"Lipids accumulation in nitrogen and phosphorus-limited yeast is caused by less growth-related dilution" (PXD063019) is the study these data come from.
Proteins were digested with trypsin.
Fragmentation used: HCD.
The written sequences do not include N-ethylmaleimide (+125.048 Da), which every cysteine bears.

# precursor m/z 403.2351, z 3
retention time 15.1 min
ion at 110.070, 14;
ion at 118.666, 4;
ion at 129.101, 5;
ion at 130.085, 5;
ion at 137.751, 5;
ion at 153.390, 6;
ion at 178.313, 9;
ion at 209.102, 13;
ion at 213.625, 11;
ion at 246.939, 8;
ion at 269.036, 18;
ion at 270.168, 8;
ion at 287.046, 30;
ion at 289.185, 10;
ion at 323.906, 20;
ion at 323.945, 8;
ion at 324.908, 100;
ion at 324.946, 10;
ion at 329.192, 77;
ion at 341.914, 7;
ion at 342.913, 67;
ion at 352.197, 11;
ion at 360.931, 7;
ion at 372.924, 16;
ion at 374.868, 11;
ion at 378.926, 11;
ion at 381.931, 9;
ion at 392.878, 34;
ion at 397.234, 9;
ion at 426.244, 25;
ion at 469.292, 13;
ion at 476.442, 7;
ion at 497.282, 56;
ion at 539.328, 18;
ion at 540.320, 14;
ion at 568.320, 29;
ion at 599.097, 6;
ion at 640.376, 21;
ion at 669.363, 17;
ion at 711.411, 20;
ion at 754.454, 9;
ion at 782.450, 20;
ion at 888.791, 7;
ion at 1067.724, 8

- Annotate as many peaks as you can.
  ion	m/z
y_3 +AAK	289.185
y_5 +LH	539.328
y_5²⁺	270.168
y_6 +T	640.376
y_7 +A	711.411
b_3 +RTA	329.192
b_4 +P	426.244
b_4²⁺	213.625
b_5 +A	497.282
b_6 +A	568.320
b_7 +T	669.363
b_8 +L	782.450
y_1-H2O	129.101
y_1-NH3	130.085
a_6	540.320
a_8	754.454
precursor-H2O³⁺	397.234
internal HA	209.102
internal TLH	352.197
immonium H	110.070

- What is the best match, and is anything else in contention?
  RTAPAATLHAAK
Probability: 99%

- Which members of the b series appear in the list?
  b3, b4, b5, b6, b7 and b8.